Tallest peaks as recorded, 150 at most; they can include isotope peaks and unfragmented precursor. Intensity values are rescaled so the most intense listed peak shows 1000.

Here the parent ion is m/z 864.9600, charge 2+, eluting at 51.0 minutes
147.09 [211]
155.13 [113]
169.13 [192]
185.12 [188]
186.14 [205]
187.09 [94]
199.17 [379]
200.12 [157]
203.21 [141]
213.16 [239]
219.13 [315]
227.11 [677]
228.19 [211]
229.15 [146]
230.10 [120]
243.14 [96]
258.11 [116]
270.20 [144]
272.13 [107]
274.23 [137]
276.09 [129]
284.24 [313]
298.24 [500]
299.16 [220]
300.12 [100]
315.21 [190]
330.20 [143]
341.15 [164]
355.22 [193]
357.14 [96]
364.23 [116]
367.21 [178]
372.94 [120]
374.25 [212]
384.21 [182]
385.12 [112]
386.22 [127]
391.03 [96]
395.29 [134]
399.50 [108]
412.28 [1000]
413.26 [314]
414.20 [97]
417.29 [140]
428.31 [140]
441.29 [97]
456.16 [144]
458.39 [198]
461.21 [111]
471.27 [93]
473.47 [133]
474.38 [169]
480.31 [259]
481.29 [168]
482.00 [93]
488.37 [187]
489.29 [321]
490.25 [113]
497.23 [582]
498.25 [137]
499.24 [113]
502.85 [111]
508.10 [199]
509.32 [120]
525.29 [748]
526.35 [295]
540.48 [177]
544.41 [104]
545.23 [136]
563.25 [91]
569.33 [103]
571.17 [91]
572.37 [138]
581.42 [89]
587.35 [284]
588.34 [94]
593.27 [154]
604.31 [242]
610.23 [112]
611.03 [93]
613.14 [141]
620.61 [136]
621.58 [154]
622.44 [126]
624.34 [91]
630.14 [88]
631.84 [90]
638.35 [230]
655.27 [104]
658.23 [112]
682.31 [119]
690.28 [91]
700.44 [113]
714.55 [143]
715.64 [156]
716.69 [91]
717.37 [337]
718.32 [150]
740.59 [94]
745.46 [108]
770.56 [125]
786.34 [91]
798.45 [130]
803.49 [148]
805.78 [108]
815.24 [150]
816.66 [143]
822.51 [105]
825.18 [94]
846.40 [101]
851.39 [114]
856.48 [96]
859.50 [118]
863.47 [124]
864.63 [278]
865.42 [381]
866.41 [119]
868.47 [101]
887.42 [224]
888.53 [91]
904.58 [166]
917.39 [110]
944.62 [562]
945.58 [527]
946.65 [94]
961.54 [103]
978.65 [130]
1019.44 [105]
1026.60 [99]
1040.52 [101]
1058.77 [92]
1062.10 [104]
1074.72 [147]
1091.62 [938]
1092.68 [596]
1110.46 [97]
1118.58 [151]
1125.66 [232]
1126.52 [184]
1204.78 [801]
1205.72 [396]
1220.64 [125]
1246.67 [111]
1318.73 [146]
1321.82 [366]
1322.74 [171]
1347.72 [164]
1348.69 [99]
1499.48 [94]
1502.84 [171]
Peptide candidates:
#1 PEANIIFGAVIDDNLK [very strong]
Elemental formula: C78H125N19O25 | Share of listed intensity explained: 39% | Cleavages seen: 12 of 15 | From protein: Cell division protein FtsZ (ftsZ, B8I3X7) | Protein positions: 288-303 | Organism: Ruminiclostridium cellulolyticum | Order taken from the database: P1-E2, A9-V10, N14-L15
What each peak is:
mz,ion
147.09,y1
199.17,a2
227.11,b2
270.20,a3
298.24,b3
374.25,y3
384.21,a4
412.28,b4
413.26,b4 M+1
471.27,y4-H2O
489.29,y4
490.25,y4 M+1
525.29,b5
526.35,b5 M+1
587.35,y5-NH3
588.34,y5-NH3 M+1
604.31,y5
638.35,b6
717.37,y6
718.32,y6 M+1
798.45,y7-H2O
816.66,y15++ or y7
887.42,y8
888.53,y8 M+1
944.62,y9
1091.62,y10
1092.68,y10 M+1
1125.66,b11
1126.52,b11 M+1
1204.78,y11
1205.72,y11 M+1
1502.84,y14

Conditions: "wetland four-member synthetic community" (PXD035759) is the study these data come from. The sample: organism: Ruminiclostridium cellulolyticum + Desulfovibrio vulgaris + Methanospirillum hungatei + Methanosaeta concilii; strain: H10 + Hildenborough + JF-1 + GP6; material: cells (quad-culture cell pellet); medium: modified VM medium with 10 g/L cellulose. Enzymatic digestion was performed using trypsin. Instrument and fragmentation method: LTQ Orbitrap Elite, HCD. Expect fragment mass errors of up to 0.5 m/z.